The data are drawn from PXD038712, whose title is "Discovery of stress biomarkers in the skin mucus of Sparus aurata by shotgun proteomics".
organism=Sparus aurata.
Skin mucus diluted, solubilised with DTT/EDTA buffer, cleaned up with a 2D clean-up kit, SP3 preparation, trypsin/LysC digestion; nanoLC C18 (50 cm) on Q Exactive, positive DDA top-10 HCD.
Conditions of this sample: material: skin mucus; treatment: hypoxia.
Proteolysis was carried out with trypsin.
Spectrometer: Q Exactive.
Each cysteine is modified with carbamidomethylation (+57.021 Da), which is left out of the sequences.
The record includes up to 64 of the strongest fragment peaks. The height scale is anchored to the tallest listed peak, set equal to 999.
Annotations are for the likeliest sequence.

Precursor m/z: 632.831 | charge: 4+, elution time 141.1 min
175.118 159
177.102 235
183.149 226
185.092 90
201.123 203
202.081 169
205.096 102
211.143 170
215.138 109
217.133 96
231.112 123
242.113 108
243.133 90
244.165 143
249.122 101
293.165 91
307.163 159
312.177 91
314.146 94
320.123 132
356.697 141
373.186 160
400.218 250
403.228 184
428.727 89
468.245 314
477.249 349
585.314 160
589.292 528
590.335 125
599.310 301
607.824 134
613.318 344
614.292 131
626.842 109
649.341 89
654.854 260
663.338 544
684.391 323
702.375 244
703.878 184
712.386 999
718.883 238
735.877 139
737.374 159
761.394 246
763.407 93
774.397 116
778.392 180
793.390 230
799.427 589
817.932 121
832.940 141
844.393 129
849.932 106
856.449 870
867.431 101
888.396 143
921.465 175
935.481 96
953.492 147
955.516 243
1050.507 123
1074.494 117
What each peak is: 712.386 b6 | 856.449 y10 | 799.427 y9 | 663.338 b12++ | 589.292 y7 | 477.249 b9++ | 613.318 b5 | 684.391 a6 | 468.245 b9-H2O++ | 599.310 b11++ | 400.218 y9++ | 702.375 y8 | 955.516 y11 | 183.149 int(PL-CO) | 201.123 y2-NH3 | 403.228 y5 | 778.392 b14-H2O++ | 211.143 int(PL) | 373.186 int(PFQ) | 307.163 b5++ | 953.492 b9 | 356.697 b6++ | 614.292 int(PGSPFQ) | 231.112 int(FT-H2O) | 242.113 int(PGS) | 249.122 int(FT) | 935.481 b9-H2O | 185.092 int(SP) | 428.727 y10++
Match: YRGVHVPGSPFQFTVGPLGEGGAAK
How sure: 90%
Runners-up: none found
Elemental formula: C116H174N32O32; Calculated mass: 2527.2972 Da; Explained intensity: 62%; Bonds covered: 11 of 24; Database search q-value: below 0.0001; Measured neutral mass: 2527.295 Da; Order not fixed by the main ion series: Y1-H5, P7-S9, P10-F11, F13-T14, G19-E20, G21-K25